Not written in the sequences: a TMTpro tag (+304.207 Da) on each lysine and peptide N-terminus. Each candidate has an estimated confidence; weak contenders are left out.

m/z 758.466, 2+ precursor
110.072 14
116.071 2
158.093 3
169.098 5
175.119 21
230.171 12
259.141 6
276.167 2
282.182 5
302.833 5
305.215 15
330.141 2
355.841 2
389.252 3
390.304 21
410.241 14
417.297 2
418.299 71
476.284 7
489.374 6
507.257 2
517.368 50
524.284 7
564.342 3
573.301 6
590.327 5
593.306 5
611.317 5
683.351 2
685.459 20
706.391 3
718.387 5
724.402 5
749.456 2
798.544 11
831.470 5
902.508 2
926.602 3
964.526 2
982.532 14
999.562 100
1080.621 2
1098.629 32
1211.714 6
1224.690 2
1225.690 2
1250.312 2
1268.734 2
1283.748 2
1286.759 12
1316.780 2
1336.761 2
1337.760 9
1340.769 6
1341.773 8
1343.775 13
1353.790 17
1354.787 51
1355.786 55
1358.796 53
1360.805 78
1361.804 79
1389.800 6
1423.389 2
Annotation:
ion	m/z
y1	175.12
y2	276.17
y3	389.25
y4	476.28
y5	590.33
y6	718.39
y7	831.47
y8	902.51
y9	999.56
y10	1098.63
b1	418.30
b2	517.37
b4	685.46
b5	798.54
b6	926.60
y1-NH3	158.09
y2-NH3	259.14
y5-NH3	573.30
y9-NH3	982.53
y10-H2O	1080.62
a1	390.30
a2	489.37
precursor-H2O^2+	749.46
internal PA	169.10
internal PAL	282.18
internal QNS	330.14
internal PALQ	410.24
internal PALQN	524.28
internal PALQNS	611.32
cleaved tag	305.22
Top hit: LVPALQNSITR
Est. probability: 99%
Elemental formula: C61[13C]7H119N17[15N]2O19 | Calculated mass: 1514.9105 Da | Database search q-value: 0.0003 | Neutral mass: 1514.917 Da | Residues the ladder does not order: none

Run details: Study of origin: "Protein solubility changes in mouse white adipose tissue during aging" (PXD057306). The biological material was derived from Mus musculus. Sample details: run type: fraction series; material: white adipose tissue; fraction: basic pH reverse phase fraction 40. Proteins were proteolysed with trypsin. MS instrument: Q Exactive HF | fragmentation: HCD.